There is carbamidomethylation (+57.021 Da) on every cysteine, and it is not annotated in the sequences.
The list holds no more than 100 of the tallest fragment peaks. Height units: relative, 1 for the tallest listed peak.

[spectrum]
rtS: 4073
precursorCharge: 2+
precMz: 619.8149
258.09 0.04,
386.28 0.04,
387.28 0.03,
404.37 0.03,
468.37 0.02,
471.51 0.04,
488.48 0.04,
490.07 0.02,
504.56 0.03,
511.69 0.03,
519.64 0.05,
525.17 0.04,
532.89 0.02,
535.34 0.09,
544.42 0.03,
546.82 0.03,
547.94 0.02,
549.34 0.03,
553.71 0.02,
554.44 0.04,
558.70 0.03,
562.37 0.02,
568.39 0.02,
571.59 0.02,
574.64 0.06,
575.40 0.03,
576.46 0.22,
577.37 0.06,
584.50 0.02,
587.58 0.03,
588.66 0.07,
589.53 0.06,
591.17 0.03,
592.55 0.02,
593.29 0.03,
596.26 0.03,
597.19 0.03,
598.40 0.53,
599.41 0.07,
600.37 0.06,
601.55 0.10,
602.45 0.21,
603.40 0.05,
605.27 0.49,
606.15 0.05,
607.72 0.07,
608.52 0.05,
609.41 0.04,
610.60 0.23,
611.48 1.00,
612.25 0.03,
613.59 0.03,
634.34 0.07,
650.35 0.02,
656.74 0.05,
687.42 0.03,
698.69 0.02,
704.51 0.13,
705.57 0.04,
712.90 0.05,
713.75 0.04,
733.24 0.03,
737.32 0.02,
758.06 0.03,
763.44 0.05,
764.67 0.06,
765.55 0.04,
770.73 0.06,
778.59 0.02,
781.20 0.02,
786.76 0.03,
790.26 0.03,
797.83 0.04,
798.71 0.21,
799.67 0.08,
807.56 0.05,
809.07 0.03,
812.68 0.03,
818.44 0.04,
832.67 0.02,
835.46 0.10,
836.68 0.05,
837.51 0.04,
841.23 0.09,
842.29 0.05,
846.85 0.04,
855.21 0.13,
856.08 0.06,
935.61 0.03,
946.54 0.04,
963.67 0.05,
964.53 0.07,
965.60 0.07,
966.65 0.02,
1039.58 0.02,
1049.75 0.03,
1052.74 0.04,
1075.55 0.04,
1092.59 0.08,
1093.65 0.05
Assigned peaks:
535.34 → y4
634.34 → y5
763.44 → y6
1039.58 → y8
605.27 → b4
704.51 → b5
835.46 → b6
1092.59 → b8
386.28 → y3-H2O
687.42 → b5-NH3
818.44 → b6-NH3
946.54 → b7-NH3
1075.55 → b8-NH3
610.60 → precursor-H2O 2+
606.15 → b4 M+1
705.57 → b5 M+1
1093.65 → b8 M+1
Candidate: [Carbamyl]-RLYEVMQEK (confidence 0.80)
Measured neutral mass: 1237.615 Da

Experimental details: Sample species: Bacillus subtilis subsp. subtilis str. 168. Peptides were produced with trypsin as the protease. Tandem mass spectra were obtained by CID. The fragment scans are low resolution (about ±0.5 m/z).